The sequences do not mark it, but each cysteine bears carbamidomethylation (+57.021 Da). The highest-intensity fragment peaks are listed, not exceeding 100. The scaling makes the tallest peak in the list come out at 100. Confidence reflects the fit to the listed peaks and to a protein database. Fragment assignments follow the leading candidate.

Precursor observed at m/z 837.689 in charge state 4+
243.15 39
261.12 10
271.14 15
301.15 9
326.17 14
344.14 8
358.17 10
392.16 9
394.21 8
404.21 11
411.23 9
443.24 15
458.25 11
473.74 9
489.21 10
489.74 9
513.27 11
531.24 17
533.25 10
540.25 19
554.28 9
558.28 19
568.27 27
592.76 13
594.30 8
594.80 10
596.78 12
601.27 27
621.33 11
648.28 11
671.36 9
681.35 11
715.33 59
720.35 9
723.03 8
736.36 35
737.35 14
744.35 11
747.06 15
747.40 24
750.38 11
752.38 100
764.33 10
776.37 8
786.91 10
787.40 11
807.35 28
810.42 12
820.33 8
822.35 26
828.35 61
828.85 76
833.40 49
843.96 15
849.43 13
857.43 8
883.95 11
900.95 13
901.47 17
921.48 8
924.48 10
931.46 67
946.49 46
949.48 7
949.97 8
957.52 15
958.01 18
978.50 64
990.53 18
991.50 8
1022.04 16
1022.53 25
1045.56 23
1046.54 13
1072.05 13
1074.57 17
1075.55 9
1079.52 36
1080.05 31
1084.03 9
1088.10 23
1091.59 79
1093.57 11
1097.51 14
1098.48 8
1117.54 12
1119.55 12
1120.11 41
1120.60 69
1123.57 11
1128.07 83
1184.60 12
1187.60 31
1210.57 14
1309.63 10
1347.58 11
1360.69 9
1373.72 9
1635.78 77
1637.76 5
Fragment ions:
b10: 1091.59
b9: 978.50
y8: 833.40
y9: 946.49
b2: 243.15
y10: 1045.56
b10-NH3: 1074.57
y6: 648.28
y4: 404.21
b7: 750.38
y5: 533.25
b9²⁺: 489.74
y9²⁺: 473.74
b4: 411.23
b4-NH3: 394.21
y7: 776.37
Best hit: NKPAPQNLDIPPYM[Oxidation]FTSATSLVIGKDEKGEA
Conf.: 0.90
Modified residues: oxidation on M14
Explained intensity: 19%
From protein: Ubiquinol-cytochrome c reductase iron-sulfur subunit (VL15_35170, A0A0J5Z9P4)
Location: 176-206
Observed mass: 3346.727 Da
Order not shown by the fragments: N1-K2, P3-A4, P5-N7, L8-D9, P11-L21, K28-A31

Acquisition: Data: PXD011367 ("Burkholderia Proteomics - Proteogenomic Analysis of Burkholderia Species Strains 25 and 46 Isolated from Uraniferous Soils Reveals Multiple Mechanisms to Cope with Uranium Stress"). Taxonomy: Burkholderia sp. H5.7(2011). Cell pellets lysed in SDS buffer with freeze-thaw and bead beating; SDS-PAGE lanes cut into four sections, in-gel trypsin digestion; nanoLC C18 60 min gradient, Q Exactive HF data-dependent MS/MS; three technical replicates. The peptides come from proteins digested with trypsin.